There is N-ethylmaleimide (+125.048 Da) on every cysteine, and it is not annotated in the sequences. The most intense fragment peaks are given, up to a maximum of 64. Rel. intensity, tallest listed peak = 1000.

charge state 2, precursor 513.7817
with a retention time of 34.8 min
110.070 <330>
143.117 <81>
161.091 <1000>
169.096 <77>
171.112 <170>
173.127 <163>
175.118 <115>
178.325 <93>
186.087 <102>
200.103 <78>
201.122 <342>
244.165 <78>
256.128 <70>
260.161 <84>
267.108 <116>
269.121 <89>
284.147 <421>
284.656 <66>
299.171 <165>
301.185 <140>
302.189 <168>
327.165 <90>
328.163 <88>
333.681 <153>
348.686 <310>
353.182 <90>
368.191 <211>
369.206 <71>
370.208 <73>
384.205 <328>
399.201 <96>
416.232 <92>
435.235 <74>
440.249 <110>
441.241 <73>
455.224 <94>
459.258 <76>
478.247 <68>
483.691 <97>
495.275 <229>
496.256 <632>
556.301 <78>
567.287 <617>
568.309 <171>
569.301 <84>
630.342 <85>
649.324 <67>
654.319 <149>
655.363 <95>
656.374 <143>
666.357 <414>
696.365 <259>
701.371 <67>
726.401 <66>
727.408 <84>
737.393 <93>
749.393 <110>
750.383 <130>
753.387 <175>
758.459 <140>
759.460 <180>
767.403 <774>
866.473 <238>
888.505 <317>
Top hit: ISPAAQQAVAA
How sure: 0.99
Modified residues: none
Elemental formula: C44H75N13O15
Monoisotopic mass: 1025.5506 Da
Share of listed intensity explained: 42%
Bond coverage: 7 of 10
Observed mass: 1025.549 Da
Peptide ends: one end was not made by the enzyme
Interpreted peaks: y2 = 161.091, a2 = 173.127, b2 = 201.122, int. SPA = 256.128, y3 = 260.161, int. QAV = 299.171, int. SPAA = 327.165, int. AQQ = 328.163, int. PAAQ = 368.191, b4 = 369.206, int. QAVA = 370.208, b5 = 440.249, y5 = 459.258, int. PAAQQA = 567.287, b6 = 568.309, b7 = 696.365, b8-H2O = 749.393, b8-NH3 = 750.383, b8 = 767.403, b9 = 866.473

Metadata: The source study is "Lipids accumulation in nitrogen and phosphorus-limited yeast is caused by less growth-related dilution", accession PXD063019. The study covers Yarrowia lipolytica and Rhodotorula toruloides. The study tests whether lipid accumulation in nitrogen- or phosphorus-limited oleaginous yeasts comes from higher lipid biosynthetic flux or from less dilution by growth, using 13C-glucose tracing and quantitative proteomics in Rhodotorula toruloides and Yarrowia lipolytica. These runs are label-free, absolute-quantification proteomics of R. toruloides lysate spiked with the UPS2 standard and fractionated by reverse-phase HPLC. Recorded for this sample: strain: IFO0880; material: cells; method: label-free data-dependent acquisition, Orbitrap Fusion Lumos. The peptides result from digestion with trypsin. Fragmentation mode: HCD.